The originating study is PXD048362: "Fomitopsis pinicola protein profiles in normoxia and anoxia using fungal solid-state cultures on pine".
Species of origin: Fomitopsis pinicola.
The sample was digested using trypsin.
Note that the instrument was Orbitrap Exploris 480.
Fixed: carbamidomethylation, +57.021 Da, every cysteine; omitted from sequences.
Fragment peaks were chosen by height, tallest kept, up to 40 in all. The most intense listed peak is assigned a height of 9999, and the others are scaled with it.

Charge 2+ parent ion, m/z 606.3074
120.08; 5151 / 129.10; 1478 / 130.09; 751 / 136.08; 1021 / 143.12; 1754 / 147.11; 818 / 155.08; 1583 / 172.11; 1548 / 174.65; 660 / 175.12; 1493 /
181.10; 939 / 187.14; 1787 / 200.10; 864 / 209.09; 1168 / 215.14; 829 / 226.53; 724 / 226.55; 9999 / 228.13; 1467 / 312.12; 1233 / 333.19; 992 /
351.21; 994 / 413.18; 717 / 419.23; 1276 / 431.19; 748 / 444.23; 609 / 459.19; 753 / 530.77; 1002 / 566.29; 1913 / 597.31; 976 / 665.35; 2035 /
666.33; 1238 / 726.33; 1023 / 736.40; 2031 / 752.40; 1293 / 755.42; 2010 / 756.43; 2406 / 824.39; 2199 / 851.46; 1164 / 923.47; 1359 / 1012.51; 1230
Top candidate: QAEFAVFSNAK (prob. 99%)
PTMs: none
Chemical formula: C55H82N14O17
Precursor error: +1.7 ppm
Bonds covered: 6 of 10
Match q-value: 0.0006
Protein: Aspartate-semialdehyde dehydrogenase (FOMPIDRAFT_1016255, S8FRD2)
Protein positions: 101-111
Fragment ions: 120.08 [imm(F)]; 129.10 [y1-H2O]; 130.09 [y1-NH3]; 147.11 [y1]; 172.11 [a2]; 200.10 [b2]; 312.12 [b3-NH3]; 333.19 [y6++]; 419.23 [y4]; 459.19 [b4-NH3]; 566.29 [y5]; 597.31 [precursor-H2O++]; 665.35 [y6]; 736.40 [y7]; 1012.51 [y9]